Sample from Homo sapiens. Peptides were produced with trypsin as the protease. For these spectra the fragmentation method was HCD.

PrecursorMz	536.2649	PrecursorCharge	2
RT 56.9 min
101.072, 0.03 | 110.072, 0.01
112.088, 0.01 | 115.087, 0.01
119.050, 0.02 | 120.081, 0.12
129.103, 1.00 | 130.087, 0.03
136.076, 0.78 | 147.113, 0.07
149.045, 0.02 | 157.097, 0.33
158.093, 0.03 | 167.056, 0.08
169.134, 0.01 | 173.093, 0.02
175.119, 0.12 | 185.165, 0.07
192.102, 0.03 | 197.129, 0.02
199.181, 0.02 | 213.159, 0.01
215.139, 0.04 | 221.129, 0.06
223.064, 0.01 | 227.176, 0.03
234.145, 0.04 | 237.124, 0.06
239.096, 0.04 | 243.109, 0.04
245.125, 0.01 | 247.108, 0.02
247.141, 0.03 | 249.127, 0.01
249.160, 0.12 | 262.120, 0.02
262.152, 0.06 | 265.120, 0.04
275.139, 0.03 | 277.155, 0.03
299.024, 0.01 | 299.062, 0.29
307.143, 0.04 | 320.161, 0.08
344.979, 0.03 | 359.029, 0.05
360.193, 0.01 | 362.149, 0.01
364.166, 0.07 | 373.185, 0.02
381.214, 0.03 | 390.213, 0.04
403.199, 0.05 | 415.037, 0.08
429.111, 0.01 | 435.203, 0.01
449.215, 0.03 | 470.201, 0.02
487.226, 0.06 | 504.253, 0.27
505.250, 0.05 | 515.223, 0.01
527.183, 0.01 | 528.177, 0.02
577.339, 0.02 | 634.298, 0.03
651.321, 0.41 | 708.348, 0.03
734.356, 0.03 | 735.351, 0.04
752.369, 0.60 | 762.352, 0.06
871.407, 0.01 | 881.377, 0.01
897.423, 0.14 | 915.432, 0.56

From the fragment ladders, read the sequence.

The precursor ion (m/z 536.2649, charge 2+) has a neutral mass of 1070.515 Da.

y fragments, read from the C-terminus, starting with one water and one proton (19.018):
y1 175.119: +156.101 = R
y2 262.152: +87.033 = S
y3 390.213: +128.061 = Q
y4 504.253: +114.040 = N
y5 651.321: +147.068 = F
y6 752.369: +101.048 = T
y7 915.432: +163.063 = Y
Final y -> MH+: 156.09 = maybe R, or G + V; order not shown

The b-ion series, read from the N-terminus, with a start of 1.007 (one proton):
b? 157.097: +156.090 = maybe R, or G + V; order not shown
b? 320.161: +163.064 = Y

Result: <gap 156.090>YTFNQSR, incomplete where a mass is shown.

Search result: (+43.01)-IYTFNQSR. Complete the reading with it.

156.090: (+43.01)-I, 156.090 by calculation
The peptide's calculated mass is 1070.515 Da.

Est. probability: 99%
What each peak is:
  101.07 imm Q
  112.09 imm R-NH3
  120.08 imm F
  129.10 a1
  136.08 imm Y
  157.10 b1
  158.09 y1-NH3
  175.12 y1
  237.12 internal YT-CO
  243.11 internal NQ
  245.13 y2-NH3
  247.11 internal YT-H2O
  262.12 internal FN
  262.15 y2
  265.12 internal YT
  320.16 b2
  373.19 y3-NH3
  390.21 y3
  403.20 b3-H2O
  449.22 y7-H2O++
  487.23 y4-NH3
  504.25 y4
  634.30 y5-NH3
  651.32 y5
  734.36 y6-H2O
  752.37 y6
  915.43 y7